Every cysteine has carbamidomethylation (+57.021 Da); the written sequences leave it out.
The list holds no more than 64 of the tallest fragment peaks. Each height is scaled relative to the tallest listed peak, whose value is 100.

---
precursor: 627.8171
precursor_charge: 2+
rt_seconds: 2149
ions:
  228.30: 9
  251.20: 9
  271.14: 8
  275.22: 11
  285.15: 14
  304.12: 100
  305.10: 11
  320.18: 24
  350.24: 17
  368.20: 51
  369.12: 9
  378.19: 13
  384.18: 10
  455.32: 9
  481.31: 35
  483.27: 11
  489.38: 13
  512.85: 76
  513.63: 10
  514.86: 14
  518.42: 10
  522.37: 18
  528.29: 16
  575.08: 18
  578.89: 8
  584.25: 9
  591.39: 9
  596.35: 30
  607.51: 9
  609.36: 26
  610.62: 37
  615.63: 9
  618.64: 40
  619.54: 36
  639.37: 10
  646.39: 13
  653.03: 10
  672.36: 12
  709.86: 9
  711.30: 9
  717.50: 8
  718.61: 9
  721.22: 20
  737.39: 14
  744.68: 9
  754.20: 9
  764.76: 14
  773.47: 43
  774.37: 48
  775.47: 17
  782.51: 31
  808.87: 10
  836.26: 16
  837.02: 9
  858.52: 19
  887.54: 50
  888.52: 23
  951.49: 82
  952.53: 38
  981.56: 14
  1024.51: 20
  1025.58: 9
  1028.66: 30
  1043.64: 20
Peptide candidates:
1) MVHIQQVDER (confidence 99%)
Monoisotopic mass: 1253.6187 Da | Precursor error: +0.8 ppm | Intensity explained: 51% | Bond coverage: 6 of 9 | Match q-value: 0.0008 | Protein: Ribosomal silencing factor RsfS (rsfS, U1FA50) | Protein positions: 90-99 | Taxon: Cutibacterium granulosum | Neutral mass: 1253.620 Da | Specificity: one end was not made by the enzyme | Residues the ladder does not order: M1-V2, V7-D8, E9-R10
Fragment annotation:
304.12,y2
951.49,b8
512.85,y8++
368.20,b3
887.54,y7
774.37,y6
618.64,p-H2O++
952.53,b8 iso1
481.31,b4
609.36,b5
888.52,y7 iso1
1024.51,y8
350.24,b3-H2O
775.47,y6 iso1
737.39,b6
646.39,y5
518.42,y4
369.12,b3 iso1
591.39,b5-H2O
1025.58,y8 iso1

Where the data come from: The sample was sourced from Cutibacterium granulosum DSM 20700. The enzyme used for digestion was trypsin. Fragmentation by CID; spectra measured on Orbitrap Fusion Lumos. Expect fragment mass errors of up to 0.5 m/z.